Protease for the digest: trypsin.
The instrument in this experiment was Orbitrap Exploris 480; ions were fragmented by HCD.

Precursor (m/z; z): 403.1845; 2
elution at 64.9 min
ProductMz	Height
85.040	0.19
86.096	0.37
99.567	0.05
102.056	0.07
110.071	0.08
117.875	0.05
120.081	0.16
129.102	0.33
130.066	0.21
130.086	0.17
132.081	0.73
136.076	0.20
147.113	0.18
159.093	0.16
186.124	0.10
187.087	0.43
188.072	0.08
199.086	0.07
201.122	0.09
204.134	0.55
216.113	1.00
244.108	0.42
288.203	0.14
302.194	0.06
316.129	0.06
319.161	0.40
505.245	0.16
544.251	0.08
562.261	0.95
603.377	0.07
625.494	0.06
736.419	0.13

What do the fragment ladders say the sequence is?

A precursor at m/z 403.1845 with charge 2+ means a neutral mass of 804.354 Da.

Beginning at water plus a proton (19.018), read the y ions from the C-terminus:
y1 147.113: +128.095 = K
y2 204.134: +57.021 = G
y3 319.161: +115.027 = D
y4 505.245: +186.084 = W
y5 562.261: +57.016 = G
The gap from the last y ion to the whole peptide (MH+) is 243.10, which corresponds to a mass that would fit D + Q, or E + N, or G + W

So far the sequence reads [243.10 Da]GWDGK, with masses in place of the unread parts.

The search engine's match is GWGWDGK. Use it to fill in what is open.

243.10: GW, 243.101 by calculation
Whole peptide: calculated 804.355 Da, measured 804.354.

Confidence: 0.99
Annotation: y1-H2O 129.102, y1-NH3 130.086, y1 147.113, imm(W) 159.093, y2-H2O 186.124, y2 204.134, a2 216.113, b2 244.108, y3 319.161, y4 505.245, y5-H2O 544.251, y5 562.261